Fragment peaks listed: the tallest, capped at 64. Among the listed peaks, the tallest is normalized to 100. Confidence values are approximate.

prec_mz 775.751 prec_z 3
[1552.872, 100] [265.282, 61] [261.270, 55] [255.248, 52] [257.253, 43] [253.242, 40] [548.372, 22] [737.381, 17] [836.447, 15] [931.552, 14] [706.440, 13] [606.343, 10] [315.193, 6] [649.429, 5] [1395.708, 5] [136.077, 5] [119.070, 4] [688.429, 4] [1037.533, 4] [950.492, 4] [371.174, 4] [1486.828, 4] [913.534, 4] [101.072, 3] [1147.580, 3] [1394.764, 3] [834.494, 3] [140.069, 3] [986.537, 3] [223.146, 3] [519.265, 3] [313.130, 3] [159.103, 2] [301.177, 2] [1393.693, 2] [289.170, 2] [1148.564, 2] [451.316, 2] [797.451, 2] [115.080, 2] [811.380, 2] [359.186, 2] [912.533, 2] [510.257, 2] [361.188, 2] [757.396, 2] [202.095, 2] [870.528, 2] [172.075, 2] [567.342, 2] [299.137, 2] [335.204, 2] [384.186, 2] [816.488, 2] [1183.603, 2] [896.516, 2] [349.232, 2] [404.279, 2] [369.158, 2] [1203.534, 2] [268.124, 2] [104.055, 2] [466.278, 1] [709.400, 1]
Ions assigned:
451.316: y1
548.372: y2
649.429: y3
706.440: y4
834.494: y5
931.552: y6
466.278: y6++
606.343: b3
737.381: b4
836.447: b5
950.492: b6
1037.533: b7
688.429: y4-H2O
816.488: y5-H2O
913.534: y6-H2O
1147.580: b8-H2O
1148.564: b8-NH3
384.186: int TPQG
101.072: imm(Q)
104.055: imm(M)
Candidate peptides:
#1 [+304.2071]-SDVMVNSQQTPQGTPK[+304.2071] - 99%
Elemental formula: C86[13C]14H167N23[15N]4O33S; Monoisotopic mass: 2324.2291 Da; Matched intensity: 23%

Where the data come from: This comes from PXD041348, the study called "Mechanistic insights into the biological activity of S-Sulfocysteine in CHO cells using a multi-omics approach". Biological source: Cricetulus griseus. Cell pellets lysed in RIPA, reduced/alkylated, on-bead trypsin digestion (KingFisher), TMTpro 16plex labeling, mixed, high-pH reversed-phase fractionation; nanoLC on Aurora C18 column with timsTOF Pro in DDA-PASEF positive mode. Sample details: run type: fraction series; strain: CHO-K1 GS; material: cells; extract: tryptic peptides, high pH reversed-phase fraction; fraction: fraction 3. The digesting enzyme was trypsin. Analysis was carried out on timsTOF Pro.